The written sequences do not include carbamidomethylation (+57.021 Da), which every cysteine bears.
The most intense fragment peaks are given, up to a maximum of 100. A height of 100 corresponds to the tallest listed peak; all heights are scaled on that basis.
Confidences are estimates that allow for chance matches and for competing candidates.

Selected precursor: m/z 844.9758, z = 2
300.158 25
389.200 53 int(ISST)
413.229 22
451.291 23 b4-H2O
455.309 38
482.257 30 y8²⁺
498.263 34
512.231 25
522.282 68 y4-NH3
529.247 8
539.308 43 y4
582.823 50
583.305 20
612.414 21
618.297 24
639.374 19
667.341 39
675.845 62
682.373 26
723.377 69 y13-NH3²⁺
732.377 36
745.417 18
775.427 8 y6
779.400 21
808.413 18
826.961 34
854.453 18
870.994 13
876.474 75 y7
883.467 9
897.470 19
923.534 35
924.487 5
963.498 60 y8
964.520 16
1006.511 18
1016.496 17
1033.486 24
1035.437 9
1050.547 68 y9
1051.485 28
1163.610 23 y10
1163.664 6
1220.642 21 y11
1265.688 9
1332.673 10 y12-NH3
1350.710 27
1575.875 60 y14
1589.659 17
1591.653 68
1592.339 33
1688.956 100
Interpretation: LLLEGISSTHVNHLR (confidence 0.99)
Mods: none
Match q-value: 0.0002

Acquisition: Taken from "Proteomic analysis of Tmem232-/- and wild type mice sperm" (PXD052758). Material from Mus musculus was analysed. Sample details: material: sperm from caudal epididymis; time: 8 weeks old; multiplexed genotypes: Tmem232 knockout and wild type. Digestion was done with trypsin. Run on timsTOF Pro. The peak lists were processed by MaxQuant, which moves fragments of known charge to their 1+ m/z.